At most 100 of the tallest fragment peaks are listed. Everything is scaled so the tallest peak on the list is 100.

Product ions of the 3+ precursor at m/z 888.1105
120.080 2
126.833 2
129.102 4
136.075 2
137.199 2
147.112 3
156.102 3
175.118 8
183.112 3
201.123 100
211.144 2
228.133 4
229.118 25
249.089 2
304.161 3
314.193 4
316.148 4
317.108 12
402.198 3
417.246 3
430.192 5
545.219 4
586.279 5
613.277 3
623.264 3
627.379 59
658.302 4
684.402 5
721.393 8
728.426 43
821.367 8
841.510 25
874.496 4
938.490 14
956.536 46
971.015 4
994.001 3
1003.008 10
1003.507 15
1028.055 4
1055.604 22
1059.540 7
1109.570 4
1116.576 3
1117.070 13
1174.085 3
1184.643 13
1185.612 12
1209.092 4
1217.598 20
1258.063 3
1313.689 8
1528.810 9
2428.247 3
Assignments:
| m/z | ion |
|---|---|
| 175.118 | y1 |
| 304.161 | y2 |
| 417.246 | y3 |
| 627.379 | y5 |
| 314.193 | y5²⁺ |
| 728.426 | y6 |
| 841.510 | y7 |
| 956.536 | y8 |
| 1055.604 | y9 |
| 1184.643 | y10 |
| 1313.689 | y11 |
| 721.393 | y12²⁺ |
| 1528.810 | y13 |
| 938.490 | y16²⁺ |
| 1003.008 | y17²⁺ |
| 1059.540 | y18²⁺ |
| 1116.576 | y19²⁺ |
| 1174.085 | y20²⁺ |
| 1217.598 | y21²⁺ |
| 229.118 | b2 |
| 316.148 | b3 |
| 545.219 | b5 |
| 658.302 | b6 |
| 994.001 | y17-H2O²⁺ |
| 1209.092 | y21-NH3²⁺ |
| 201.123 | a2 |
| 211.144 | int PL |
| 228.133 | int NL |
| 249.089 | int TM(ox) |
| 317.108 | int SDN |
| 430.192 | int ISDN |
| 1003.507 | y17²⁺+i |
Plausible peptides:
  DISDNLETM(ox)VSKEEVDITPLIER: 99%
Modifications: oxidation on M9; Calculated mass: 2661.3055 Da; Precursor error: +1.6 ppm; Intensity explained: 84%; Bond coverage: 18 of 22; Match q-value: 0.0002; Neutral mass: 2661.310 Da

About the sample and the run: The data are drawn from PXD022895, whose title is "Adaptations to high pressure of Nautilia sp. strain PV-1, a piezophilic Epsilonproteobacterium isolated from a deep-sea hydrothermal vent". Source organism: Nautilia sp. PV-1. The sample: strain: PV-1; material: cells; genome: NZ_CP026530. Digestion of the proteins employed trypsin. MS/MS acquired on Q Exactive HF.